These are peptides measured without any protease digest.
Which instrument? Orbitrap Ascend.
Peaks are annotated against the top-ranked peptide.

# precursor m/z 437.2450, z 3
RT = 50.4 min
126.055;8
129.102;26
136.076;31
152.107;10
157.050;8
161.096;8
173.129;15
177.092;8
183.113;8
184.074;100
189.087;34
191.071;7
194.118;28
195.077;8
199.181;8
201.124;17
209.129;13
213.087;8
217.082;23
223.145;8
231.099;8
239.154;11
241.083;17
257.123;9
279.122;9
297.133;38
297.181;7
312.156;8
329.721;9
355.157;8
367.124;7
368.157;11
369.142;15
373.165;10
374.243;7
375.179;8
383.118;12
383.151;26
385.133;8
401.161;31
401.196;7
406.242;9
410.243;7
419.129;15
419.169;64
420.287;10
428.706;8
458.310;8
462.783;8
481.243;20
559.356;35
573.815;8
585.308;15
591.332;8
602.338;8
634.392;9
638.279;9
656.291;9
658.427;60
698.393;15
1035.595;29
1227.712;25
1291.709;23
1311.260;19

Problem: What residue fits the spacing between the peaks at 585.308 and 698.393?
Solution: The distance between the peaks is 113.085, which fits the residue mass of leucine or isoleucine (L/I), 113.084.

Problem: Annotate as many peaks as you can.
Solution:
| m/z | ion |
|---|---|
| 585.308 | y4+ |
| 698.393 | y5+ +L |
| 406.242 | y6++ +L |
| 462.783 | y7++ +L |
| 591.332 | y9++ +EQ |
| 634.392 | y5-CH4SO+ |
| 374.243 | y6-CH4SO++ |
| 1035.595 | y8-NH3+ |
| 241.083 | b2-NH3+ |
| 368.157 | b3-H2O+ |
| 369.142 | b3-NH3+ |
| 481.243 | b4-H2O+ |
| 136.076 | immonium Y |

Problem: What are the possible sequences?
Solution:
* QEQLLLKKM(ox)Y [high]

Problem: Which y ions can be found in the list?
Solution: y4, y5, y6, y7 and y9.

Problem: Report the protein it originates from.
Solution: Signal transducer and activator of transcription 1-alpha/beta (STAT1, P42224), residues 194 to 203.

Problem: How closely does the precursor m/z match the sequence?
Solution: +1.5 ppm, based on a calculated m/z of 437.2443.